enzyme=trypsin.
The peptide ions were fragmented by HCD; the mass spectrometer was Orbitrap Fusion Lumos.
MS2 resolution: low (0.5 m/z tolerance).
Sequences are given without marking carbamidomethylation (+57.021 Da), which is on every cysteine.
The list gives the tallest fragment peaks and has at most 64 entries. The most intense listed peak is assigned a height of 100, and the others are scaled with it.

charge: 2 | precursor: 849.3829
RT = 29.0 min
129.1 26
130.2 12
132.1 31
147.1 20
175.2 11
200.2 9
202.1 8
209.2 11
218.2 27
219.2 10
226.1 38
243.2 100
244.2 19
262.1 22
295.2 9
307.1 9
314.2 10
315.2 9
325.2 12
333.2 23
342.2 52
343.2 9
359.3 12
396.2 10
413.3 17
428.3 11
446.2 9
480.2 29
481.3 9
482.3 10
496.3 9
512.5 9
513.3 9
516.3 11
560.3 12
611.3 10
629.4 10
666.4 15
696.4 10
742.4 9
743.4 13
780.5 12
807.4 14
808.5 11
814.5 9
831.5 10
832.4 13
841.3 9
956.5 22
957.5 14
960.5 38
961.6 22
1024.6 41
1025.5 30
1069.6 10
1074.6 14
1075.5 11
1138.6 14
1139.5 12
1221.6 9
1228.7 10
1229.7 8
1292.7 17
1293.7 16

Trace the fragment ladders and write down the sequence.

With a charge of 2+, the precursor at m/z 849.3829 amounts to 1696.751 Da as a neutral molecule.

Beginning at water plus a proton (19.018), read the y ions from the C-terminus:
y1 147.1: +128.1 = K/Q
y2 218.2: +71.1 = A
y3 333.2: +115.0 = D
y4 480.2: +147.0 = F
y ion 666.4: +186.2 = maybe W, or A + D, or E + G, or S + V; order not shown
y ion 780.5: +114.1 = N
y ion 1024.6: +244.1 = maybe D + E, or F + P, or L/I + M, or M(+15.99) + P; order not shown
y ion 1138.6: +114.0 = N
From the last y ion to the whole peptide (MH+): 559.2 = a gap, not read here

b fragments, read from the N-terminus, starting with one proton (1.007):
b2 243.2: +242.2 = maybe E + L/I, or K/Q + N; order not shown
b3 342.2: +99.0 = V
b4 413.3: +71.1 = A
b5 560.3: +147.0 = a gap consistent with F, or M(+15.99)

That gives [242.2]VA[147.0]N[244.1]N[186.2]FDA(K/Q); these steps do not settle the rest.

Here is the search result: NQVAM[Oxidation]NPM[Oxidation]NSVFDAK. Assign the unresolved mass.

242.2 Da is NQ, whose residues add up to 242.102.
147.0 Da is M[Oxidation], whose residues add up to 147.035.
244.1 Da is PM[Oxidation], whose residues add up to 244.088.
186.2 Da is SV, whose residues add up to 186.100.
Its calculated mass is 1696.755 Da, and the precursor gives 1696.751.

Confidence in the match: 99%
Ion assignments: 129.1 y1-H2O | 147.1 y1 | 200.2 y2-H2O | 218.2 y2 | 226.1 b2-NH3 | 243.2 b2 | 314.2 a3 | 325.2 b3-NH3 | 333.2 y3 | 342.2 b3 | 396.2 b4-NH3 | 413.3 b4 | 480.2 y4 | 481.3 y4 13C | 560.3 b5 | 666.4 y6 | 743.4 a7 | 780.5 y7 | 1024.6 y9 | 1025.5 y9 13C | 1138.6 y10 | 1139.5 y10 13C